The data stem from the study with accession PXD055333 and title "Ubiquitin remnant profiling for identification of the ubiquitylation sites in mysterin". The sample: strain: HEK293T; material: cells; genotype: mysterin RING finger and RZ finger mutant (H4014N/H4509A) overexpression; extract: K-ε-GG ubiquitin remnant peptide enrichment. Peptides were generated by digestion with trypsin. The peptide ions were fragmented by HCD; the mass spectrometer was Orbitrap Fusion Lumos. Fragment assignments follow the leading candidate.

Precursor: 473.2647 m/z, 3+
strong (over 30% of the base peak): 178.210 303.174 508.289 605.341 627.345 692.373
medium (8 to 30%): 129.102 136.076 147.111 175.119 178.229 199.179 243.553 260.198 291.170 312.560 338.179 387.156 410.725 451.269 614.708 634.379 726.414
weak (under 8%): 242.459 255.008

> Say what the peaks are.
136.08 = imm Y | 175.12 = y1 | 303.17 = y5++ | 338.18 = y2 | 451.27 = y3 | 508.29 = y4 | 605.34 = y5 | 627.35 = b5 | 692.37 = y6 | 726.41 = b6

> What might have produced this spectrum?
K[GG]AIEAVSPGLYR
Match confidence: 0.99

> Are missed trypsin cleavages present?
No missed cleavages.

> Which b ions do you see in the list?
b5 and b6.

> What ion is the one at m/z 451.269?
Peak m/z 451.269 -> y3: the last 3 residues (LYR), charge 1+.